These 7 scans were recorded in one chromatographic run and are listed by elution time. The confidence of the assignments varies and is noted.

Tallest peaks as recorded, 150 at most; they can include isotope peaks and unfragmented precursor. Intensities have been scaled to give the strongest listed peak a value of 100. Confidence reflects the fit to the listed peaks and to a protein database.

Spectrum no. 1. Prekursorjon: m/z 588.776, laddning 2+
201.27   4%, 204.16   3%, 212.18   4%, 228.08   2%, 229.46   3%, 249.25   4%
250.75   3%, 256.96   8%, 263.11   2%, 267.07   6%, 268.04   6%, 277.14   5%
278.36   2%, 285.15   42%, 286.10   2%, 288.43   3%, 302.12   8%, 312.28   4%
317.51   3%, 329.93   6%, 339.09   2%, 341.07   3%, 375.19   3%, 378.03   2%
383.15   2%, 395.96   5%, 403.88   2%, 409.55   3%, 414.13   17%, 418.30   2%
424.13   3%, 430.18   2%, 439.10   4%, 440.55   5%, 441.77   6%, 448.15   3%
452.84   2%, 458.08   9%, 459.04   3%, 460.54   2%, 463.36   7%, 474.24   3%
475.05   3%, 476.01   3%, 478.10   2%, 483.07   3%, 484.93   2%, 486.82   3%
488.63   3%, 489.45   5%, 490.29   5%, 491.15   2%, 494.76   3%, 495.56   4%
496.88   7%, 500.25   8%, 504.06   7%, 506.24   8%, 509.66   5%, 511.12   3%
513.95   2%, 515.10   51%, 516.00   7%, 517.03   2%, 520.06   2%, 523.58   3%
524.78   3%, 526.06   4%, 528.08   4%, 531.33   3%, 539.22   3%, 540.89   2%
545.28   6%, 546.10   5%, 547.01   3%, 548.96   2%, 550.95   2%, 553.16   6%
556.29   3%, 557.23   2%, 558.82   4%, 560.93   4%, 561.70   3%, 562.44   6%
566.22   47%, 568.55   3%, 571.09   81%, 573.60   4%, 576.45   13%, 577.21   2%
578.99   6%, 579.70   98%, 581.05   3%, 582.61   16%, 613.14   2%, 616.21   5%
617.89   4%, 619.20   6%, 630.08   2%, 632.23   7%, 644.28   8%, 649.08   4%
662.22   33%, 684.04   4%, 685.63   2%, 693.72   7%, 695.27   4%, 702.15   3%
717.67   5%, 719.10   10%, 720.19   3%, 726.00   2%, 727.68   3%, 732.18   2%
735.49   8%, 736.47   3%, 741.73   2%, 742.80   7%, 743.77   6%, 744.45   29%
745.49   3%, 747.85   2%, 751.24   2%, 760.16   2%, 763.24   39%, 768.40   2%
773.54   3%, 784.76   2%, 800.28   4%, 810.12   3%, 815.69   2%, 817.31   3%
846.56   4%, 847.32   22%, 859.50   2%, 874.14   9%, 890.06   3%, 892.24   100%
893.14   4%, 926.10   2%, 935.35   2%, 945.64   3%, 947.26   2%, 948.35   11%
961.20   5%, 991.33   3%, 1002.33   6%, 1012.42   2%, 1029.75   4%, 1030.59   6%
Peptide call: FHETFGPGER
Estimated probability: 0.90
Formula: C53H73N15O16
Bonds covered: 5 of 9
Observed mass: 1175.537 Da
Order taken from the database: F1-H2, F5-G6, P7-E9
Annotation: 458.08 y4+; 662.22 y6+; 763.24 y7+; 892.24 y8+; 285.15 b2+; 414.13 b3+; 719.10 b6+; 1002.33 b9+; 256.96 a2+; 515.10 y5+ or b4+; 644.28 y6-H2O+ or b5-H2O+; 579.70 p-H2O++; 459.04 y4+ 13C; 720.19 b6+ 13C; 893.14 y8+ 13C

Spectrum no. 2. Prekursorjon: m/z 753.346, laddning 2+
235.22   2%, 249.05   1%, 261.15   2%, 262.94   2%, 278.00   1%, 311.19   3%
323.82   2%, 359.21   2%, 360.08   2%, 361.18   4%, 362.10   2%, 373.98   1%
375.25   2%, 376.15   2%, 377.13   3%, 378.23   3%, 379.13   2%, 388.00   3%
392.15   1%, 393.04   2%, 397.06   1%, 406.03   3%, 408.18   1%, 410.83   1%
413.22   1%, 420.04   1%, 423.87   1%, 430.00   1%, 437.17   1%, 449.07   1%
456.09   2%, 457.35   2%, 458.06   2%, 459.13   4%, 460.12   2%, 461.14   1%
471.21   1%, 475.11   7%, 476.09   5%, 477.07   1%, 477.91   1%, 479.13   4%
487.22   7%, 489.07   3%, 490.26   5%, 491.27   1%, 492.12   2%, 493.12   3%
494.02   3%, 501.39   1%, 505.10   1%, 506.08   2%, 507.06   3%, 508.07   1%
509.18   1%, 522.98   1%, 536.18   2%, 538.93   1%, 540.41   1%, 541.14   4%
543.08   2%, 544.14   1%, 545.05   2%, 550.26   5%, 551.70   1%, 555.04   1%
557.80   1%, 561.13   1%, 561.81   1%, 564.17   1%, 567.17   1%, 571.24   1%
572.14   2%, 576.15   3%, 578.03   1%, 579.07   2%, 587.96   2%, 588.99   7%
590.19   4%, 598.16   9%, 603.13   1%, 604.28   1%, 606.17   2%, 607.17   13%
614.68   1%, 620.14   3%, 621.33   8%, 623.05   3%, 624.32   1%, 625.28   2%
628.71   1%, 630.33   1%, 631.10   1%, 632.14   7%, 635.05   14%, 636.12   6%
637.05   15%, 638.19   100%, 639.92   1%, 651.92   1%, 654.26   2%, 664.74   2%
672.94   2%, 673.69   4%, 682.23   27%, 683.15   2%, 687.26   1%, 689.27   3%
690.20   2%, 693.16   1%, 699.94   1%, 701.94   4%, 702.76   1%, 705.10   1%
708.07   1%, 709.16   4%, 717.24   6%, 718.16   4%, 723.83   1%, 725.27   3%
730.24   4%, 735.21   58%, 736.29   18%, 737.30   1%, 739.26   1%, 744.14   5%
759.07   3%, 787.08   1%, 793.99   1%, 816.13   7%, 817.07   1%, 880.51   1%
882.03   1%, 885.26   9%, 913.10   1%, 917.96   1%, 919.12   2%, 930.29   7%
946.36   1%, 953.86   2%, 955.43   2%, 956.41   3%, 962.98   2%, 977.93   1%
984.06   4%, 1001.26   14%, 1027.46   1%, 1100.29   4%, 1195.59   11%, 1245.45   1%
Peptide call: ELYVANGGPDGGDGGK
Estimated probability: 0.99
Formula: C63H96N18O25
Bonds covered: 7 of 15
Observed mass: 1504.677 Da
Order taken from the database: E1-Y3, G7-D10, G14-K16
Annotation: 261.15 y3+; 376.15 y4+; 490.26 y6+; 816.13 y10+; 930.29 y11+; 1001.26 y12+; 1100.29 y13+; 406.03 b3+; 576.15 b5+; 388.00 b3-H2O+; 487.22 b4-H2O+; 730.24 b7-NH3+; 491.27 y6+ 13C; 817.07 y10+ 13C

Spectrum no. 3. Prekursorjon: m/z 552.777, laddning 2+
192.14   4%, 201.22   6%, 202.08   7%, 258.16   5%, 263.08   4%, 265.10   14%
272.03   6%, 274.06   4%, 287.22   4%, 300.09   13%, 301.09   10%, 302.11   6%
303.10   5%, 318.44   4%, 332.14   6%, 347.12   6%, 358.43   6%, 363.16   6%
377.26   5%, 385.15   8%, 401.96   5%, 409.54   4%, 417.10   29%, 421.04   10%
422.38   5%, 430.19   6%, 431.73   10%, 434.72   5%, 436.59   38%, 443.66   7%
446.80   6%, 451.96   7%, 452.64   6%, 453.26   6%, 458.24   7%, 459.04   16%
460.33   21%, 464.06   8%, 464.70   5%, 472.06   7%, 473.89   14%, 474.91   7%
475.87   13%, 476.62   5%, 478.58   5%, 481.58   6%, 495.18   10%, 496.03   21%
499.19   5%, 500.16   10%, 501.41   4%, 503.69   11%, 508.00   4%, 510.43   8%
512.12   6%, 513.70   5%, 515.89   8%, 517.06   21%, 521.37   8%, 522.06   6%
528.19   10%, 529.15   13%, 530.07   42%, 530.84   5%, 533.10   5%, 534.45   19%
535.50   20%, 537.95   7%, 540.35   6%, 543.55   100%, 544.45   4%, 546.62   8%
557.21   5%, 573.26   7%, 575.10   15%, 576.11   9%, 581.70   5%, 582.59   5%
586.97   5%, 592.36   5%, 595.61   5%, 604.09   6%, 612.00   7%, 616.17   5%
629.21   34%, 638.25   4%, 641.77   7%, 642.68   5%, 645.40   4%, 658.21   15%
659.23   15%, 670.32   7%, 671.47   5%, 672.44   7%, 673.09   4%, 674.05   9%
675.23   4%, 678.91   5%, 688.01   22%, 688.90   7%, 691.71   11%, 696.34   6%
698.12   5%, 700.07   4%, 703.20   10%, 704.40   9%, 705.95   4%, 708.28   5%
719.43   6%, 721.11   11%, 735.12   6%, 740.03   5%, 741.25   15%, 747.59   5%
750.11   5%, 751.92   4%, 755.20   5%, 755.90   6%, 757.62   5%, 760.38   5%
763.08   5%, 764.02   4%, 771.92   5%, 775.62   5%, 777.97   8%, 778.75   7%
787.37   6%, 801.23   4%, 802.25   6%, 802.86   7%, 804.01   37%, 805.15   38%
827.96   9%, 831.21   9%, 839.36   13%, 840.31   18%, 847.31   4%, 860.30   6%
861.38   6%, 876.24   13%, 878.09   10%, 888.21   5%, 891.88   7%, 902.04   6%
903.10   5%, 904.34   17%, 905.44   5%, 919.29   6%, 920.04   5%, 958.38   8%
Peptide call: AIDNEMKQR
Estimated probability: 0.55
Observed mass: 1103.539 Da
Annotation: 805.15 y6+; 300.09 b3+; 543.55 p-H2O++

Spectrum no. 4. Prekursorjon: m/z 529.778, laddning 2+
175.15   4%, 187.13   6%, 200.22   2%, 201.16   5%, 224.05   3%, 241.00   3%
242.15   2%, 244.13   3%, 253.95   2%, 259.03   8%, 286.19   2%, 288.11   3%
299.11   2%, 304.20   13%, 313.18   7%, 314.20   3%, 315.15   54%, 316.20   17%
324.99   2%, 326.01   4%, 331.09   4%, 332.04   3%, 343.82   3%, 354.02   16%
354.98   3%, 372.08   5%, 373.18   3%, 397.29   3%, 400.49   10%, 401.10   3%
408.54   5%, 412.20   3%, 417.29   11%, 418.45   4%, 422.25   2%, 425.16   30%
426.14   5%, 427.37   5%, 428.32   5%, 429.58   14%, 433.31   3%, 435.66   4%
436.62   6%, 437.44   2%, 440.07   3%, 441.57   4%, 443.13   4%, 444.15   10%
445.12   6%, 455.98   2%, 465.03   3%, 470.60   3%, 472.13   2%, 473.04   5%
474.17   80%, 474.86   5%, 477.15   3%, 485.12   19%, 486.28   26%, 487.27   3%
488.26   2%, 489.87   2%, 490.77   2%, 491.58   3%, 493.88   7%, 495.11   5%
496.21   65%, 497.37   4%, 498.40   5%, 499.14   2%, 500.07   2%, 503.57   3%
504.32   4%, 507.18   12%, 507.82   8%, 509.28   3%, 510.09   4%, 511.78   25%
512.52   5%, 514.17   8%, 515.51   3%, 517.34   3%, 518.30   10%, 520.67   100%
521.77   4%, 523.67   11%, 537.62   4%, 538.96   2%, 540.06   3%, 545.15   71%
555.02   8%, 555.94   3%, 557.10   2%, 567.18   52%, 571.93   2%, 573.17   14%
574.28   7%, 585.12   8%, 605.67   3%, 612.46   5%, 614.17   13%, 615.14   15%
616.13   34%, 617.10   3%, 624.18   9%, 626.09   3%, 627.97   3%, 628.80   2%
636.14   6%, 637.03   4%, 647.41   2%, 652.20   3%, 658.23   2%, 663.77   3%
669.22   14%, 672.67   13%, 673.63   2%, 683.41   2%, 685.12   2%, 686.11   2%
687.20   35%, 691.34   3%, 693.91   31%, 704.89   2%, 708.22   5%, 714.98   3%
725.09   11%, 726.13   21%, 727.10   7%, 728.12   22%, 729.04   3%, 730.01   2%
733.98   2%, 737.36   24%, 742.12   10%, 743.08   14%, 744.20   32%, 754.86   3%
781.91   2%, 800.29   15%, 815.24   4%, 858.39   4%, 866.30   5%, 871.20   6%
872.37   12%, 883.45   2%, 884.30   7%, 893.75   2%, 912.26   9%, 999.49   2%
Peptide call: EEIAAAGLER
Estimated probability: 0.95
Formula: C44H75N13O17
Bonds covered: 6 of 9
Observed mass: 1057.541 Da
Order taken from the database: G7-E9
Annotation: 474.17 y4+; 545.15 y5+; 616.13 y6+; 687.20 y7+; 800.29 y8+; 400.49 y8++; 259.03 b2+; 372.08 b3+; 443.13 b4+; 514.17 b5+; 585.12 b6+; 884.30 b9+; 669.22 y7-H2O+; 241.00 b2-H2O+; 354.02 b3-H2O+; 425.16 b4-H2O+; 567.18 b6-H2O+; 624.18 b7-H2O+; 866.30 b9-H2O+; 614.17 a7+; 520.67 p-H2O++; 354.98 b3-H2O+ 13C; 426.14 b4-H2O+ 13C; 617.10 y6+ 13C

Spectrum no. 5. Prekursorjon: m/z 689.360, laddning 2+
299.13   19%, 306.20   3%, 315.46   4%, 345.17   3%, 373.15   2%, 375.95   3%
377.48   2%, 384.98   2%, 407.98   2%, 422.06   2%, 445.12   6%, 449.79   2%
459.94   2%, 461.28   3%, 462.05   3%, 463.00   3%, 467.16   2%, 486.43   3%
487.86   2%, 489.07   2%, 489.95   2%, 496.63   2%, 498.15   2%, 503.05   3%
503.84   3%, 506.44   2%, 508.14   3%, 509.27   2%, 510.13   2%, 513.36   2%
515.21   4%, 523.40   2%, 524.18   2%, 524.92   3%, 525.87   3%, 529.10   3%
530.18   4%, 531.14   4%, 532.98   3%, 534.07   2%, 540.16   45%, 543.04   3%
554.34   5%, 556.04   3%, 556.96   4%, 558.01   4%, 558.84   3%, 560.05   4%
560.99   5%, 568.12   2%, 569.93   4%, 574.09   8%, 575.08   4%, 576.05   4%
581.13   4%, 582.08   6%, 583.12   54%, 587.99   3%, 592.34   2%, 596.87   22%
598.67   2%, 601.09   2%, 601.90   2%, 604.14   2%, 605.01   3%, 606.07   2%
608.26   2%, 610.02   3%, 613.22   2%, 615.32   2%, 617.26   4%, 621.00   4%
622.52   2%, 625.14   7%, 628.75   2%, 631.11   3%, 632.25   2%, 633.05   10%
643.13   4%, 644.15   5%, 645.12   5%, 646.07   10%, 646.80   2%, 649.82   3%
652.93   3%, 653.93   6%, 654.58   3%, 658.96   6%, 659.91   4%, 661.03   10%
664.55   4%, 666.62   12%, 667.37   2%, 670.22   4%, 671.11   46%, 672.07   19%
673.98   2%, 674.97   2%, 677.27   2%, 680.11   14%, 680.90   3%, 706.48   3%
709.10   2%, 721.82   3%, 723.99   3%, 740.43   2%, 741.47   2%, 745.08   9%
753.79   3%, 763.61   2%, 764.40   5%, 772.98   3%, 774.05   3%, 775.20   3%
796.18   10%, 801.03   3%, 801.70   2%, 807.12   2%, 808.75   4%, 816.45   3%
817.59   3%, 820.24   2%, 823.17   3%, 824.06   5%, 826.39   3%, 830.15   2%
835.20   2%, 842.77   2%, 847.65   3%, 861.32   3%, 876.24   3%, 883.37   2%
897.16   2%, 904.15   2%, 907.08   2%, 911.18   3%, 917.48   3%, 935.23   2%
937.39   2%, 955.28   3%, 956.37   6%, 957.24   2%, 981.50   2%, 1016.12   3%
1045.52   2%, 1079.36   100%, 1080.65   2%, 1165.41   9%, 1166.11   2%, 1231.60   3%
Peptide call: unassigned
Observed mass: 1376.705 Da

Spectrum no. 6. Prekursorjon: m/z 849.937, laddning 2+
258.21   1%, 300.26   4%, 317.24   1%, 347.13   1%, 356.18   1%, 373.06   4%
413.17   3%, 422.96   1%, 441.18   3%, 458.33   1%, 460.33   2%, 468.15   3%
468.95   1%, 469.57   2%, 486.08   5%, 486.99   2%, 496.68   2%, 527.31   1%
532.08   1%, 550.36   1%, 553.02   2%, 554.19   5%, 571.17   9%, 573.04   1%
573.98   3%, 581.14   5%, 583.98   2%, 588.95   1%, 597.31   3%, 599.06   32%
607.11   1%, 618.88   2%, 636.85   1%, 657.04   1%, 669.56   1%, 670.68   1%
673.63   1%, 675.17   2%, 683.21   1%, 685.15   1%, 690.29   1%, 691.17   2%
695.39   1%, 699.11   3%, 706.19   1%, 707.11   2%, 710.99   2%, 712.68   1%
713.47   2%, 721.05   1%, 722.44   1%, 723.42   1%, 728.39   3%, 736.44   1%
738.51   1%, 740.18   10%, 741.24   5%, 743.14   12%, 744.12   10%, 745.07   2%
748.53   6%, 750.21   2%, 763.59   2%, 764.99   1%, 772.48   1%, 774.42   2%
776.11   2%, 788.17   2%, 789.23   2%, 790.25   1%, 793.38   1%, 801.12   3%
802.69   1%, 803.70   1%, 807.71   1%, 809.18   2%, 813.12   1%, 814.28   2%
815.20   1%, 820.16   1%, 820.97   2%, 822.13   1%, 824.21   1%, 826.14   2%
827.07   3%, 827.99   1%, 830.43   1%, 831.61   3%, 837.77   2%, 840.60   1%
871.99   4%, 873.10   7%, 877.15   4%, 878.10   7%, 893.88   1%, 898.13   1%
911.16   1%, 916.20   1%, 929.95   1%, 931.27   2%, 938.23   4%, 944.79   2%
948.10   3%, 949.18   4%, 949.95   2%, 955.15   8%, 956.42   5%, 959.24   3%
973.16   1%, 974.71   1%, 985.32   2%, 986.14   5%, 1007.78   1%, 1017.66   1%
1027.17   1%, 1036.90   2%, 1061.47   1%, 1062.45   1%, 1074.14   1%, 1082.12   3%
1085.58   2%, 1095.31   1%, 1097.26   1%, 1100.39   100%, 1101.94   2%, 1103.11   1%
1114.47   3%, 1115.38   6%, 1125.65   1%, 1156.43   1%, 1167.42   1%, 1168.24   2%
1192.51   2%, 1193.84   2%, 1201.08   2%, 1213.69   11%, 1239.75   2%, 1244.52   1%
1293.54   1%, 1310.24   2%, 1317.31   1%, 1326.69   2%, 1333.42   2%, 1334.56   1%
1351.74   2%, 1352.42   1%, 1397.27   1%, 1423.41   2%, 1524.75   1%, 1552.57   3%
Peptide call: WGELLPSDQVNALEK
Estimated probability: 0.95
Formula: C76H119N19O25
Bonds covered: 5 of 14
Observed mass: 1697.859 Da
Order taken from the database: W1-G2, P6-E14
Annotation: 1100.39 y10+; 1213.69 y11+; 728.39 y13++; 373.06 b3+; 486.08 b4+; 599.06 b5+; 1552.57 b14+; 468.15 b4-H2O+; 581.14 b5-H2O+; 571.17 a5+; 486.99 b4+ 13C

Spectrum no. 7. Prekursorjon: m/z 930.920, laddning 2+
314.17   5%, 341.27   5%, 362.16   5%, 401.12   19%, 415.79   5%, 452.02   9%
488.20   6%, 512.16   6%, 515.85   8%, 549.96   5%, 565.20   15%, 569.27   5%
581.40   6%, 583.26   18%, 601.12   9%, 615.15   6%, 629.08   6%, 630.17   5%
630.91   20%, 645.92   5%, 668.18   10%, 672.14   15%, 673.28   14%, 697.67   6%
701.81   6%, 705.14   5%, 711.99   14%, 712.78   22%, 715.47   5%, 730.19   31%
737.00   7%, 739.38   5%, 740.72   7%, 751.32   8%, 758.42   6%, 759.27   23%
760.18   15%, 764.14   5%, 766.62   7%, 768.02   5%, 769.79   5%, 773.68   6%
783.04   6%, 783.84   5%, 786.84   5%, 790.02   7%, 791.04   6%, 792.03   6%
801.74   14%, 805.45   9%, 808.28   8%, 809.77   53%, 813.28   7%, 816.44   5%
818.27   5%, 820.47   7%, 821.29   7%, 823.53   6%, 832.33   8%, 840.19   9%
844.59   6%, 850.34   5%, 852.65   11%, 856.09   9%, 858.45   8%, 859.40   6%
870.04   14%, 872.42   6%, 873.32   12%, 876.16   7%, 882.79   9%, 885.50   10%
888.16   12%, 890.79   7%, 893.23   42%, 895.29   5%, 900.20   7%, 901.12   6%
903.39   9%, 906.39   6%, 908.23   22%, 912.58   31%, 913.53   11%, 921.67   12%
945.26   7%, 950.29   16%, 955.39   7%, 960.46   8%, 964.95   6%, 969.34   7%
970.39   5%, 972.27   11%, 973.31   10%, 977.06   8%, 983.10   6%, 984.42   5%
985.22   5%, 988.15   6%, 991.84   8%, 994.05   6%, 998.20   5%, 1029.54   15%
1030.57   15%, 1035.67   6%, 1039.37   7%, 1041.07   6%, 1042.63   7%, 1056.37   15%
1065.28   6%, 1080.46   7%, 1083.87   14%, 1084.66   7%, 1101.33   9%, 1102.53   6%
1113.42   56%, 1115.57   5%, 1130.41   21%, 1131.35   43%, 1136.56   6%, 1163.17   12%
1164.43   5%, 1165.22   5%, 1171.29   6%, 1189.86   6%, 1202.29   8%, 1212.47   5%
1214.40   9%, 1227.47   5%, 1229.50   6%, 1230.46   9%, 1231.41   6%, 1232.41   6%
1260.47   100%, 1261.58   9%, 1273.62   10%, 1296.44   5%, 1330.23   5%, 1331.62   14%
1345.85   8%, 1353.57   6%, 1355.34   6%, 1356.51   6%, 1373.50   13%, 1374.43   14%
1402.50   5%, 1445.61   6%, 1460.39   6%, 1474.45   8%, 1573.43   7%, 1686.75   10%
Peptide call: EEGATIFGYYVDDPER
Estimated probability: 0.99
Formula: C83H117N19O30
Bonds covered: 10 of 15
Observed mass: 1859.825 Da
Order taken from the database: G3-T5, P14-E15
Annotation: 401.12 y3+; 730.19 y6+; 893.23 y7+; 1056.37 y8+; 1113.42 y9+; 1260.47 y10+; 630.91 y10++; 1373.50 y11+; 801.74 y14++; 488.20 b5+; 601.12 b6+; 1131.35 b10+; 1230.46 b11+; 1686.75 b15+; 1039.37 y8-NH3+; 583.26 b6-H2O+; 950.29 b9-H2O+; 1212.47 b11-H2O+; 921.67 p-H2O++; 1231.41 b11+ 13C; 1261.58 y10+ 13C; 1374.43 y11+ 13C

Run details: Digestion enzyme: trypsin. Fragmentation by CID; spectra measured on Orbitrap Fusion Lumos. Fragment tolerance: 0.5 m/z.